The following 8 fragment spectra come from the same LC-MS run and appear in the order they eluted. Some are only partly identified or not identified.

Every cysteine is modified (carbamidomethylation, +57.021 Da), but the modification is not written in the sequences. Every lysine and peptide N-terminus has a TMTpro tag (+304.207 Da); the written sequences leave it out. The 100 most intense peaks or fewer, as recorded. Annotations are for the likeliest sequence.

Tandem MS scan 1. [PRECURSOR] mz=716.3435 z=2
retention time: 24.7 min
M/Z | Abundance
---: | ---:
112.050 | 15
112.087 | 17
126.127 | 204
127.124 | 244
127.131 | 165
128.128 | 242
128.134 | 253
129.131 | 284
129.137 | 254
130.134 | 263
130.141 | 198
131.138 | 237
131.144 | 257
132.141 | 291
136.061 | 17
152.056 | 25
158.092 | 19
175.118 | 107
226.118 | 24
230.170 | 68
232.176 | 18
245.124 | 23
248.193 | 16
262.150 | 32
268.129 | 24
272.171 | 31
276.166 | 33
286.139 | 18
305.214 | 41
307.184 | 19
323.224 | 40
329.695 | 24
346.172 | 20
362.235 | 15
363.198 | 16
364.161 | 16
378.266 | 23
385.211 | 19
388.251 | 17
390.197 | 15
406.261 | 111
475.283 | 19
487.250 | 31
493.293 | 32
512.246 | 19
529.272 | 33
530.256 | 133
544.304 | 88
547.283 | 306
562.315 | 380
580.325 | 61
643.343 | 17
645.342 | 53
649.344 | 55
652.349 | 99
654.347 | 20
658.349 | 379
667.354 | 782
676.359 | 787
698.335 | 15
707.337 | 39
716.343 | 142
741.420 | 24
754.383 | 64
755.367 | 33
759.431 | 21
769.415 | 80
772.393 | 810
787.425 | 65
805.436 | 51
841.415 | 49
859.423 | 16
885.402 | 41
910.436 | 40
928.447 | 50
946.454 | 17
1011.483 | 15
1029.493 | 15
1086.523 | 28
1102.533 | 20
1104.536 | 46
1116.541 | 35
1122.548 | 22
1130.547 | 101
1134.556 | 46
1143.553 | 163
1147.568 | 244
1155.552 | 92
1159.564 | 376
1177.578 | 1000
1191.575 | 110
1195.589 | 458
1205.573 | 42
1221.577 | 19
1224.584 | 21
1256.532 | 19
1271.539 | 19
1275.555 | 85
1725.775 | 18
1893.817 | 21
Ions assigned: y1+ at 175.118, y2+ at 262.150, y3+ at 363.198, y5+ at 547.283, y7+ at 772.393, b1+ at 406.261, b2+ at 493.293, b5+ at 885.402, y1-NH3+ at 158.092, y2-NH3+ at 245.124, y3-NH3+ at 346.172, y5-H2O+ at 529.272, y5-NH3+ at 530.256, y7-H2O+ at 754.383, y7-NH3+ at 755.367, y8-H3PO4+ at 841.415, y9-H3PO4+ at 928.447, b2-H2O+ at 475.283, b3-H3PO4+ at 562.315, b5-H3PO4+ at 787.425, a1+ at 378.266, p-H3PO4++ at 667.354, p-H2O++ at 707.337, p++ at 716.343, int(PST-H2O) at 268.129, int(PST) at 286.139, imm R-NH3 at 112.087, tag ion at 305.214, reporter at 126.127, reporter at 127.124, reporter at 127.131, reporter at 128.128, reporter at 128.134, reporter at 129.131, reporter at 129.137, reporter at 130.134, reporter at 130.141, reporter at 131.138, reporter at 131.144, reporter at 132.141
Best match: TSS[Phospho]PQPSTSR
Conf.: high, 98%
Lower-ranked matches: none in contention
Chemical formula: C49[13C]7H96N15[15N]2O24P
Share of listed intensity explained: 54%
Neutral mass: 1430.672 Da

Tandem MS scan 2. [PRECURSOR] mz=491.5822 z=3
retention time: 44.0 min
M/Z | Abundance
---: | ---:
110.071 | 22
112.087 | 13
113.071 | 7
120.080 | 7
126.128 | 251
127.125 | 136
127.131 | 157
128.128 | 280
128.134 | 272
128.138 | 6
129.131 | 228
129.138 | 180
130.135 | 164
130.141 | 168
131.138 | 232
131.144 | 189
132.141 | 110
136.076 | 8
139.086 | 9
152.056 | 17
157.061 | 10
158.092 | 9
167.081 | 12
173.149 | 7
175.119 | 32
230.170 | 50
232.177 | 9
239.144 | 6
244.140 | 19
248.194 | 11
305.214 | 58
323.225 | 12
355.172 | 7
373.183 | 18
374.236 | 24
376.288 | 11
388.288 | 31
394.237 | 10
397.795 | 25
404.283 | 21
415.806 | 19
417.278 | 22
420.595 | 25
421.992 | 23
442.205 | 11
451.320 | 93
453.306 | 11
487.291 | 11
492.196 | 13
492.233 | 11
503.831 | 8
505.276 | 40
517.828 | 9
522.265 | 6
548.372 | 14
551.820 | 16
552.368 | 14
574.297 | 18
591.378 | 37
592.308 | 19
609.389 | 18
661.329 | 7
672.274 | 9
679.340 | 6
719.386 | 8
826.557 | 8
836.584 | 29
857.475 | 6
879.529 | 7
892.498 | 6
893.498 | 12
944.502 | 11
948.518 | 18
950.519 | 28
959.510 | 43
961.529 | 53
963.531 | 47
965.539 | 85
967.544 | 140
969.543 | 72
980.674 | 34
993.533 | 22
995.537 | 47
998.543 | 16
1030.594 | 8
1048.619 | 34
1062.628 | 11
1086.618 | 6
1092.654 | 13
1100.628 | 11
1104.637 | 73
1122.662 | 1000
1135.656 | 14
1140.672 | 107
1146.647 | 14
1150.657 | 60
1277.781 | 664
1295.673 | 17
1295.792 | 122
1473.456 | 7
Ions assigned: y1+ at 451.320, y2+ at 552.368, y3+ at 609.389, y3-H2O+ at 591.378, b2-H3PO4+ at 505.276, b3-H3PO4+ at 592.308, b3-H2O+ at 672.274, b4-H3PO4+ at 679.340, tag ion at 305.214, reporter at 126.128, reporter at 127.125, reporter at 127.131, reporter at 128.128, reporter at 128.134, reporter at 128.138, reporter at 129.131, reporter at 129.138, reporter at 130.135, reporter at 130.141, reporter at 131.138, reporter at 131.144, reporter at 132.141
Best match: S[Phospho]MSSSGTK
Conf.: low, 40%
Lower-ranked matches: SMS[Phospho]SSGTK - very low, 20%; SMSSS[Phospho]GTK - very low, 15%; SMSS[Phospho]SGTK - very low, 10%
Neutral mass: 1471.725 Da

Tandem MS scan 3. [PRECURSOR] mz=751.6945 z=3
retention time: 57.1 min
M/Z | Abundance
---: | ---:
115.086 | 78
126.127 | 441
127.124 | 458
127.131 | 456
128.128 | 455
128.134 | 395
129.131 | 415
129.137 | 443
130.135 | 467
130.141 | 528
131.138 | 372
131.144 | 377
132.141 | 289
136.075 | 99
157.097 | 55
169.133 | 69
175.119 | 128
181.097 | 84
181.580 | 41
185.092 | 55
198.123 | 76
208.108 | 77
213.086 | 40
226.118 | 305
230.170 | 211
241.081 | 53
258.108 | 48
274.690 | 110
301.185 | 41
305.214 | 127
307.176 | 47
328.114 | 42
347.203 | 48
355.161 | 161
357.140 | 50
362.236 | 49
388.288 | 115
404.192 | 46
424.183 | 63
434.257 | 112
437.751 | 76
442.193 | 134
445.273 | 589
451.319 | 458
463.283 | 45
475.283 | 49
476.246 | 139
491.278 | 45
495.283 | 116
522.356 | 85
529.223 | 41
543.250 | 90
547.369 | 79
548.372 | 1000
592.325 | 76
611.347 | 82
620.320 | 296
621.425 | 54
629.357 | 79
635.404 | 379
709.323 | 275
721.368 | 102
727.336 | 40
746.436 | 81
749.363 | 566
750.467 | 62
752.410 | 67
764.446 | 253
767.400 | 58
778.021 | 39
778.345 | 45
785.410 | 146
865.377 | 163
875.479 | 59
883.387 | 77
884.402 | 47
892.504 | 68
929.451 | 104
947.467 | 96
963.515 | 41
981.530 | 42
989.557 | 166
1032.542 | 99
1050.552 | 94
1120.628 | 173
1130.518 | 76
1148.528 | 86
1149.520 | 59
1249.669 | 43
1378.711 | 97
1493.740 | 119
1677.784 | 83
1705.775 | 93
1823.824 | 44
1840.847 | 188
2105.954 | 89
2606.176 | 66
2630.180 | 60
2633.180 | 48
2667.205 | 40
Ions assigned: y1+ at 451.319, y2+ at 548.372, y2++ at 274.690, y3+ at 635.404, y4+ at 764.446, y5+ at 892.504, y6+ at 989.557, y6++ at 495.283, b1+ at 362.236, b2+ at 543.250, b4+ at 727.336, y4-H2O+ at 746.436, y5-NH3+ at 875.479, y5-H2O++ at 437.751, b2-H3PO4+ at 445.273, b4-H3PO4+ at 629.357, b4-H2O+ at 709.323, b6-H3PO4+ at 883.387, int(PQE) at 355.161, int(SPQE) at 442.193, tag ion at 305.214, reporter at 126.127, reporter at 127.124, reporter at 127.131, reporter at 128.128, reporter at 128.134, reporter at 129.131, reporter at 129.137, reporter at 130.135, reporter at 130.141, reporter at 131.138, reporter at 131.144, reporter at 132.141
Best match: GT[Phospho]PSSS[Phospho]PVSPQESPK
Conf.: medium, 80%
Lower-ranked matches: GT[Phospho]PSS[Phospho]SPVSPQESPK - very low, 15%
Neutral mass: 2252.062 Da

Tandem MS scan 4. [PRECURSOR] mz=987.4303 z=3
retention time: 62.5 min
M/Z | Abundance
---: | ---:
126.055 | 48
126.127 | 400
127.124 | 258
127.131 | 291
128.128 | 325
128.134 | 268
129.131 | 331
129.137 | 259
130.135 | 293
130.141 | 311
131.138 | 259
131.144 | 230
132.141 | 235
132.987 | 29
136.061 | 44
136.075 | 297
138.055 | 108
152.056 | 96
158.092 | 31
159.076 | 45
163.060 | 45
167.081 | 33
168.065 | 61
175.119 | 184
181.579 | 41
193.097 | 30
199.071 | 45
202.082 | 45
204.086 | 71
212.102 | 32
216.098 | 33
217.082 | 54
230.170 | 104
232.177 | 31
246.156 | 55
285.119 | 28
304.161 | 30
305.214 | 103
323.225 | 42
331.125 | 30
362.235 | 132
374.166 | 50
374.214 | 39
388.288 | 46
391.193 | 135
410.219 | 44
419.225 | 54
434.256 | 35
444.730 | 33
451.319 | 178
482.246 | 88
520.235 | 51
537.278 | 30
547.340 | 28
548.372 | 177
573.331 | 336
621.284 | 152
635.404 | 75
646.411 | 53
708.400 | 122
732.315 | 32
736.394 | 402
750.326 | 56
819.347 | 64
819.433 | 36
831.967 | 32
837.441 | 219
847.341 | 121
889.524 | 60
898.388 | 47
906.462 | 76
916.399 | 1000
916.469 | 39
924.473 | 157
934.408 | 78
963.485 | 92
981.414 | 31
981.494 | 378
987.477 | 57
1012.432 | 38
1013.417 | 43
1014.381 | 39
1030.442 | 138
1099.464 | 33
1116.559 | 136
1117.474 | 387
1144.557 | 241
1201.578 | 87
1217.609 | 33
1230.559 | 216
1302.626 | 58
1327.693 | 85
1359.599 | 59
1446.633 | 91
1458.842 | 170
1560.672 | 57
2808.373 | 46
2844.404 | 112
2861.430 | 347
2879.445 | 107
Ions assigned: y1+ at 175.119, y2+ at 304.161, y3+ at 391.193, y4+ at 520.235, y5+ at 621.284, y6+ at 750.326, y8+ at 1014.381, b1+ at 362.235, b3+ at 573.331, b4+ at 736.394, b5+ at 837.441, b6+ at 924.473, b7+ at 981.494, b8+ at 1144.557, b9+ at 1201.578, b10+ at 1302.626, y1-NH3+ at 158.092, y3-NH3+ at 374.166, y6-H2O+ at 732.315, y7-H3PO4+ at 819.347, y8-H3PO4+ at 916.399, y9-H3PO4+ at 1030.442, y10-H3PO4+ at 1117.474, y11-H3PO4+ at 1230.559, y12-H3PO4+ at 1359.599, y13-H3PO4+ at 1446.633, y14-H3PO4+ at 1560.672, b5-H2O+ at 819.433, b6-H2O+ at 906.462, b7-H2O+ at 963.485, a4+ at 708.400, a8+ at 1116.559, int(GT) at 159.076, int(SE-H2O) at 199.071, int(NS) at 202.082, int(PN) at 212.102, int(TN) at 216.098, int(SE) at 217.082, int(NSE) at 331.125, imm Y at 136.075, tag ion at 305.214, reporter at 126.127, reporter at 127.124, reporter at 127.131, reporter at 128.128, reporter at 128.134, reporter at 129.131, reporter at 129.137, reporter at 130.135, reporter at 130.141, reporter at 131.138, reporter at 131.144, reporter at 132.141
Best match: GPNYTSGYGTNSELSNPS[Phospho]ETESER
Conf.: high, 99%
Lower-ranked matches: none in contention
Chemical formula: C113[13C]7H184N31[15N]2O52P
Share of listed intensity explained: 74%
Neutral mass: 2959.269 Da

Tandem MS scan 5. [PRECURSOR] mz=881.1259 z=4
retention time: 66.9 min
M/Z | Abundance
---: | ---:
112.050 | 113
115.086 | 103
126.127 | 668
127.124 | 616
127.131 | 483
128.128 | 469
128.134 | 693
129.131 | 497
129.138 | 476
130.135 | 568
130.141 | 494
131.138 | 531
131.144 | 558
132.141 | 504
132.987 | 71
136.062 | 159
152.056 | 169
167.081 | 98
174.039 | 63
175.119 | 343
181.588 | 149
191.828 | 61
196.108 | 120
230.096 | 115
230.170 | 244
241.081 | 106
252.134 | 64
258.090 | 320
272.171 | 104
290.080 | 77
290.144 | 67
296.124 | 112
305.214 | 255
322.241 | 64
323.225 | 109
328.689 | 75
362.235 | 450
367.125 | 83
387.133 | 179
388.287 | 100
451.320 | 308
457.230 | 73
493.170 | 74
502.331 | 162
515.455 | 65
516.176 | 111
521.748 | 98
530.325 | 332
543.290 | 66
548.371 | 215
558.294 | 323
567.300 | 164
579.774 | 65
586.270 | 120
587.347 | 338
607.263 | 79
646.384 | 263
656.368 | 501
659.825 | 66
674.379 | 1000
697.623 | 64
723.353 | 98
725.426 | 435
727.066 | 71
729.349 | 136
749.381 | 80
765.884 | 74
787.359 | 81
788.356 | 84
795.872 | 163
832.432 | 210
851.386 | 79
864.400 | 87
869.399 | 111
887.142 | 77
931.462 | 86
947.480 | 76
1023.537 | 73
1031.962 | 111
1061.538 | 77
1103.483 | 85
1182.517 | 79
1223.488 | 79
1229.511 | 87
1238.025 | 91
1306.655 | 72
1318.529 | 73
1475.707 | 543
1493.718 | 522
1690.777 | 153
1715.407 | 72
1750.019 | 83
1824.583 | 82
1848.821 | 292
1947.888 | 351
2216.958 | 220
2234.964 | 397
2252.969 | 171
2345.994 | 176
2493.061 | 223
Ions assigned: y1+ at 175.119, y7+ at 749.381, y8+ at 864.400, y10++ at 567.300, b1+ at 362.235, b3+ at 530.325, b4+ at 587.347, b5+ at 674.379, b7+ at 931.462, y10-H2O++ at 558.294, y14-H3PO4+ at 1475.707, y15-H3PO4++ at 795.872, y17-H3PO4+ at 1848.821, y18-H3PO4+ at 1947.888, y19-H3PO4++ at 1031.962, y21-H3PO4+ at 2234.964, y22-H3PO4++ at 1182.517, y23-H3PO4+ at 2493.061, b5-H2O+ at 656.368, a3+ at 502.331, a5+ at 646.384, int(PC-CO) at 230.096, int(PC) at 258.090, int(CE) at 290.080, int(PCE) at 387.133, int(PCEE) at 516.176, tag ion at 305.214, reporter at 126.127, reporter at 127.124, reporter at 127.131, reporter at 128.128, reporter at 128.134, reporter at 129.131, reporter at 129.138, reporter at 130.135, reporter at 130.141, reporter at 131.138, reporter at 131.144, reporter at 132.141
Best match: GPAGSPCEEGDDVEEDGTS[Phospho]DLRDEASSVTR
Conf.: low, 55%
Lower-ranked matches: GPAGSPCEEGDDVEEDGT[Phospho]SDLRDEASSVTR - low, 40%
Neutral mass: 3520.474 Da

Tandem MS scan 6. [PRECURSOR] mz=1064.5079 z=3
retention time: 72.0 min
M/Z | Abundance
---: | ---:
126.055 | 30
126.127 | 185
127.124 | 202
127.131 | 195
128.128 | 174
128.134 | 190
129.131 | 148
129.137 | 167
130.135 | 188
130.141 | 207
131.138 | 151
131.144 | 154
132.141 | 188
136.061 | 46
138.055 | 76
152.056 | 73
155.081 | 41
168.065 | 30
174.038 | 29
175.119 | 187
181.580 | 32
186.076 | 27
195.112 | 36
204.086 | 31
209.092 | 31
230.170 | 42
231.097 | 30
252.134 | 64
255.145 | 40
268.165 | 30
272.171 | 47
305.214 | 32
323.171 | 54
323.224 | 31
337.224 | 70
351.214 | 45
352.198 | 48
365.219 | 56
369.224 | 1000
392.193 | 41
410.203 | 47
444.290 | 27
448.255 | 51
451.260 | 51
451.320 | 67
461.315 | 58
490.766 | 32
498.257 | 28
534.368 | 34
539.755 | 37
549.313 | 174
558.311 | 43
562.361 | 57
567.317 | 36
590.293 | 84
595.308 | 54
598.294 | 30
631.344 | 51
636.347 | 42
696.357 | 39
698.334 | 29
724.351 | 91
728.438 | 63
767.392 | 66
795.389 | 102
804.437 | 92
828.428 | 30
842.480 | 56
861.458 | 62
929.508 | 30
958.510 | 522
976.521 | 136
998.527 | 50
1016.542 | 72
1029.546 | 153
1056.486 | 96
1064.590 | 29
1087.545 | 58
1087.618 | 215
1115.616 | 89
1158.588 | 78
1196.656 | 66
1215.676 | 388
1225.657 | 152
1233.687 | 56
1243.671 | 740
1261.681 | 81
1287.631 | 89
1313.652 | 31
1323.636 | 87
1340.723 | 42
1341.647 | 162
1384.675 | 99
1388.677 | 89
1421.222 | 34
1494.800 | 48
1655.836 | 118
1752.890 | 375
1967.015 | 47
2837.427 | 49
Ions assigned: y1+ at 175.119, y2+ at 272.171, y3+ at 369.224, y10+ at 1056.486, b1+ at 461.315, b2+ at 562.361, b9+ at 1341.647, y2-NH3+ at 255.145, y3-H2O+ at 351.214, y3-NH3+ at 352.198, y5-H3PO4+ at 549.313, y6-H3PO4+ at 636.347, y8-H3PO4+ at 804.437, y9-H3PO4+ at 861.458, y10-H3PO4+ at 958.510, y11-H3PO4+ at 1029.546, y12-H3PO4+ at 1158.588, y13-H3PO4+ at 1287.631, y14-H3PO4+ at 1388.677, y17-H3PO4+ at 1655.836, y17-H3PO4++ at 828.428, y18-H3PO4+ at 1752.890, b4-H3PO4+ at 728.438, b5-H3PO4+ at 842.480, b6-H3PO4+ at 929.508, b7-H3PO4+ at 1016.542, b8-H3PO4+ at 1115.616, b8-H3PO4++ at 558.311, b8-H2O++ at 598.294, b9-H3PO4+ at 1243.671, b9-H2O+ at 1323.636, b10-H3PO4+ at 1340.723, b12-H3PO4+ at 1494.800, b16-H3PO4+ at 1967.015, a2+ at 534.368, a9+ at 1313.652, int(PG) at 155.081, int(PP) at 195.112, int(TE) at 231.097, int(PPG) at 252.134, int(PGL) at 268.165, int(QPP) at 323.171, int(PPGL) at 365.219, int(PGPAS) at 410.203, int(PGLTE) at 498.257, int(PPGLTE) at 595.308, tag ion at 305.214, reporter at 126.127, reporter at 127.124, reporter at 127.131, reporter at 128.128, reporter at 128.134, reporter at 129.131, reporter at 129.137, reporter at 130.135, reporter at 130.141, reporter at 131.138, reporter at 131.144, reporter at 132.141
Best match: RTPS[Phospho]NSSVQPPGLTEEAPGPASPT[Phospho]PPR
Conf.: fairly high, 85%
Lower-ranked matches: none in contention
Chemical formula: C124[13C]7H214N36[15N]2O50P2
Share of listed intensity explained: 73%
Neutral mass: 3190.502 Da

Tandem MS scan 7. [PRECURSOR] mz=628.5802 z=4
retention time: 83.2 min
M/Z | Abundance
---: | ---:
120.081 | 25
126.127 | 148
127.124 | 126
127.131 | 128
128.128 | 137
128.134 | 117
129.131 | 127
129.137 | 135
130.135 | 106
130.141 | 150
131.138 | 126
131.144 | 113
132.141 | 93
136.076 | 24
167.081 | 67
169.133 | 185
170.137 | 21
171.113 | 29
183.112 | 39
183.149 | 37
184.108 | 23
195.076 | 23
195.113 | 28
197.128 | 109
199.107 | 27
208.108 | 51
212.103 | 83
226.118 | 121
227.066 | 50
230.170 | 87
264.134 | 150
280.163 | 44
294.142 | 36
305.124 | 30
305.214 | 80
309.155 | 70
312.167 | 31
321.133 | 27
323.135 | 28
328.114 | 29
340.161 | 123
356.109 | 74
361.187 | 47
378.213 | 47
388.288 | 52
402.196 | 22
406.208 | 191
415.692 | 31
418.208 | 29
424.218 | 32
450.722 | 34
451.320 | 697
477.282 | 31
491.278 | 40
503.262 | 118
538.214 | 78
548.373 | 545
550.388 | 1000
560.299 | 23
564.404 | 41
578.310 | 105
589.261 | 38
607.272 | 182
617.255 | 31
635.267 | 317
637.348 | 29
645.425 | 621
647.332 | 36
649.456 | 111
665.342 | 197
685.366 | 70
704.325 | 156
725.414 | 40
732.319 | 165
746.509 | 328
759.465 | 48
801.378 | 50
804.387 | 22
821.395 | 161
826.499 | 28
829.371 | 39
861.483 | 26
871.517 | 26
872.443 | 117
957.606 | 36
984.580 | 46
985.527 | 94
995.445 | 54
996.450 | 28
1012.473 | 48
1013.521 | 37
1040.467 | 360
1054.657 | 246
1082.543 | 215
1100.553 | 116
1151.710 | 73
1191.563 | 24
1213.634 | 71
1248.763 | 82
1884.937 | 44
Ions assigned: y1+ at 451.320, y2+ at 548.373, y3+ at 645.425, y4+ at 759.465, y6+ at 984.580, b2+ at 491.278, b3+ at 578.310, b4+ at 665.342, b3-H2O+ at 560.299, b4-H2O+ at 647.332, b6-H3PO4+ at 821.395, a4+ at 637.348, int(NPP) at 309.155, int(PQN) at 340.161, int(PTPQ) at 424.218, tag ion at 305.214, reporter at 126.127, reporter at 127.124, reporter at 127.131, reporter at 128.128, reporter at 128.134, reporter at 129.131, reporter at 129.137, reporter at 130.135, reporter at 130.141, reporter at 131.138, reporter at 131.144, reporter at 132.141
Best match: GESSSS[Phospho]PISLPTPQNPPK
Conf.: fairly high, 90%
Lower-ranked matches: none in contention
Chemical formula: C94[13C]14H178N23[15N]4O38P
Share of listed intensity explained: 40%
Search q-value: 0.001
Neutral mass: 2510.292 Da

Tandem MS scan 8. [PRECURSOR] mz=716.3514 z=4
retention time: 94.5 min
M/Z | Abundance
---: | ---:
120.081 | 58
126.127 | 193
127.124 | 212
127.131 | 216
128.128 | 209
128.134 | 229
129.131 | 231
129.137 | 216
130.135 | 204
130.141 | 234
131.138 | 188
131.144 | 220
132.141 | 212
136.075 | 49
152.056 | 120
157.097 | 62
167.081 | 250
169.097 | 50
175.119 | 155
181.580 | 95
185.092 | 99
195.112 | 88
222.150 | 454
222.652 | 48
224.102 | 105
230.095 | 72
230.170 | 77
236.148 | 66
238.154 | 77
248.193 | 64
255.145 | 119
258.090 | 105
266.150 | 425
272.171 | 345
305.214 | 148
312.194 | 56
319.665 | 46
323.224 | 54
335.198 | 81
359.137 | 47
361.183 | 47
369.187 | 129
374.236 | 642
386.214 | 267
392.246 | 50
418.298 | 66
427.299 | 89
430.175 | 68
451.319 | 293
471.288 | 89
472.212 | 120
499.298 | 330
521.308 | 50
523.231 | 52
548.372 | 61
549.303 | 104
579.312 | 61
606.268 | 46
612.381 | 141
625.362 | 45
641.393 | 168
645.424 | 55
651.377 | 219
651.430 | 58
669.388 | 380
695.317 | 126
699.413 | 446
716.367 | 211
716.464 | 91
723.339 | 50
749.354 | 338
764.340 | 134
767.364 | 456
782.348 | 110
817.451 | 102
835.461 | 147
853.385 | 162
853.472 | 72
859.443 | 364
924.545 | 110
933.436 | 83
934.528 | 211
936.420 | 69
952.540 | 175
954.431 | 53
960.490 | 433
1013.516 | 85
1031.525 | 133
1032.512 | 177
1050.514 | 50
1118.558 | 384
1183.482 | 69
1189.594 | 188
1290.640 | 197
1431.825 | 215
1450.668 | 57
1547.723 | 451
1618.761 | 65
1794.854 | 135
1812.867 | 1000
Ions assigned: y1+ at 175.119, y2+ at 272.171, y3+ at 386.214, y4+ at 499.298, y5+ at 612.381, y6+ at 699.413, y7+ at 859.443, y8+ at 960.490, y9+ at 1031.525, y10+ at 1118.558, y11+ at 1189.594, y12+ at 1290.640, y13+ at 1450.668, y14+ at 1547.723, y15+ at 1618.761, y17+ at 1812.867, b1+ at 472.212, b4+ at 767.364, b7+ at 1050.514, y2-NH3+ at 255.145, y3-NH3+ at 369.187, y9-H2O+ at 1013.516, y17-H2O+ at 1794.854, b2-H3PO4+ at 471.288, b4-H3PO4+ at 669.388, b4-H2O+ at 749.354, b6-H3PO4+ at 853.472, b6-H2O+ at 933.436, b7-H3PO4+ at 952.540, b7-H2O+ at 1032.512, int(PS-CO) at 157.097, int(PS-H2O) at 167.081, int(PA) at 169.097, int(PS) at 185.092, int(PP) at 195.112, int(PC-CO) at 230.095, int(PC) at 258.090, int(PPA) at 266.150, int(PCT) at 359.137, int(APCT) at 430.175, int(PPAPC) at 523.231, int(PSVPPA) at 549.303, int(PPTPSV) at 579.312, tag ion at 305.214, reporter at 126.127, reporter at 127.124, reporter at 127.131, reporter at 128.128, reporter at 128.134, reporter at 129.131, reporter at 129.137, reporter at 130.135, reporter at 130.141, reporter at 131.138, reporter at 131.144, reporter at 132.141
Best match: S[Phospho]PPTPSVPPAPCTASATCSLLNPR
Conf.: high, 99%
Lower-ranked matches: none in contention
Chemical formula: C113[13C]7H198N31[15N]2O41PS2
Share of listed intensity explained: 69%
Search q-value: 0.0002
Neutral mass: 2861.376 Da

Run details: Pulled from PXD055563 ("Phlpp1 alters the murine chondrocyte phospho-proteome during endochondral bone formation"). Organism(s): Mus musculus. The study asks whether the phosphatases Phlpp1 and Phlpp2 regulate endochondral ossification and how their loss changes chondrocyte signaling. Chondrocytes from wild type, Phlpp1-/-, Phlpp2-/- and Phlpp1/2 double knockout mice were profiled by TMTpro-multiplexed total and phospho-proteomics, alongside transcriptomics. Sample conditions: material: chondrocytes; extract: phosphopeptide enriched (Fe-NTA); fraction: 09. Enzyme used for proteolysis: trypsin. Instrument of acquisition: Orbitrap Fusion Lumos.